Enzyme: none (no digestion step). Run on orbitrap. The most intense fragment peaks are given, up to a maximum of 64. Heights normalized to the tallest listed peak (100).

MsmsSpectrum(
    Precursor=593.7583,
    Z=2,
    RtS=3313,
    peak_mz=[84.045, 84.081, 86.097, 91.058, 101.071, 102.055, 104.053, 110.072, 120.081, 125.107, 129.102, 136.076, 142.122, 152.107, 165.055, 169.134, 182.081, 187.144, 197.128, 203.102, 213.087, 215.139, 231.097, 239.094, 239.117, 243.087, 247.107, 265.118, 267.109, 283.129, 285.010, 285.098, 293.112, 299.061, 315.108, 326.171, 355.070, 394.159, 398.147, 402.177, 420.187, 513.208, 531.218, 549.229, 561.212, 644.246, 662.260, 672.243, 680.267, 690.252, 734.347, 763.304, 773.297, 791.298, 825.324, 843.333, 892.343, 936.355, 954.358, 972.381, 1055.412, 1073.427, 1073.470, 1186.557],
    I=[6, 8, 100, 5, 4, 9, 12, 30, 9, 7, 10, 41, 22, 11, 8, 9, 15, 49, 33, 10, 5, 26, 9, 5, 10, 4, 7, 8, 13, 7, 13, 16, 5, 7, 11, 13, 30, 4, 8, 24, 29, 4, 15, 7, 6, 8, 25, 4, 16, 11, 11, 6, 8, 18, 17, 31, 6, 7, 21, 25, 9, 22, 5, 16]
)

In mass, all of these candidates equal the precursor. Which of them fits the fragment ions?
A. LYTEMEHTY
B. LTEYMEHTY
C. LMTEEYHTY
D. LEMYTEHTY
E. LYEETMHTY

The answer is LTEYMEHTY, option B.

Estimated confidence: very high
Assignments: 86.10 = Imm-L/I, 187.14 = a2, 136.08 = Imm-Y, 197.13 = b2-H2O, 843.33 = y6, 110.07 = Imm-H, 420.19 = y3, 215.14 = b2, 662.26 = y5-H2O, 972.38 = y7, 402.18 = y3-H2O, 1073.43 = y8, 954.36 = y7-H2O, 825.32 = y6-H2O, 680.27 = y5, 182.08 = y1, 531.22 = y4-H2O, 326.17 = b3-H2O, 267.11 = internal EH, 104.05 = Imm-M, 203.10 = internal TE-CO, 1055.41 = y8-H2O, 102.06 = Imm-E, 231.10 = internal TE, 398.15 = internal MEH, 265.12 = y2-H2O, 549.23 = y4, 283.13 = y2, 561.21 = internal YMEH, 84.05 = Imm-E-H2O, 293.11 = internal EY, 213.09 = internal TE-H2O, 394.16 = internal TEY